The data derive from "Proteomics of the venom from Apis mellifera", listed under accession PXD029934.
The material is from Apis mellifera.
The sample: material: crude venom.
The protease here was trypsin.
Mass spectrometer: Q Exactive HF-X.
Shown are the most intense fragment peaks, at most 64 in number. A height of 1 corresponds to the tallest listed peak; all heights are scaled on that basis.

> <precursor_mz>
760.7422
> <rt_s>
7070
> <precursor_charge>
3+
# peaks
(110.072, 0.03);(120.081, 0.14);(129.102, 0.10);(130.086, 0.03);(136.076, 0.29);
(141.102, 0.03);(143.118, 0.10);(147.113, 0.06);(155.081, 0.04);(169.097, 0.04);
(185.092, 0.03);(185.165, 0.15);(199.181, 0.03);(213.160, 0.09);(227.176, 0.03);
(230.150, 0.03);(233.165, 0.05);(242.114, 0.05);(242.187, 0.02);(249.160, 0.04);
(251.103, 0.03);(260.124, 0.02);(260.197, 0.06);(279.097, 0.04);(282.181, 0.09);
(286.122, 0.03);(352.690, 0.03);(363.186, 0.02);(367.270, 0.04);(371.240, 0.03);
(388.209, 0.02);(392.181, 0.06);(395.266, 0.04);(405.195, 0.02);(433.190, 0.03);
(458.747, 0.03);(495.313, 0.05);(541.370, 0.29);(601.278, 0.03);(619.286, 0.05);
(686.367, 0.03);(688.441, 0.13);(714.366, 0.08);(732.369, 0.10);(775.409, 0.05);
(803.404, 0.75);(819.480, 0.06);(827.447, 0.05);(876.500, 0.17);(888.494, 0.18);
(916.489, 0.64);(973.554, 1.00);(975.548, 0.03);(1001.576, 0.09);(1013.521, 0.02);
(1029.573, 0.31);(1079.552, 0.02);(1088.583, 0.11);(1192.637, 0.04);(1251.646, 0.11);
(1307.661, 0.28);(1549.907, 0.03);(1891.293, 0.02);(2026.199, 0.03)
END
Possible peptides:
#1 FRGEEIAILYDPGMFPALLK - 0.99
Modifications: none
Error: +1.0 ppm
Explained intensity: 83%
Cleavages seen: 13 of 19
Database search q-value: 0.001
Order not fixed by the main ion series: F1-E5, P16-L18
Peak assignments:
imm. F: 120.081
y1-H2O: 129.102
y1-NH3: 130.086
imm. Y: 136.076
int(PA-CO): 141.102
y1: 147.113
int(PG): 155.081
int(PA): 169.097
int(IL-CO): 199.181
int(IL): 227.176
y2-H2O: 242.187
int(YD-CO): 251.103
y2: 260.197
int(YD): 279.097
int(PAL): 282.181
int(PGM): 286.122
int(LYD): 392.181
int(PALL): 395.266
int(PGMF): 433.190
b8²⁺: 458.747
y5: 541.370
b5-H2O: 601.278
b5: 619.286
y6: 688.441
b6: 732.369
a7: 775.409
b7: 803.404
y7: 819.480
y8: 876.500
a8: 888.494
b8: 916.489
y9: 973.554
a9: 1001.576
b9: 1029.573
y10: 1088.583
b10: 1192.637
y11: 1251.646
b11: 1307.661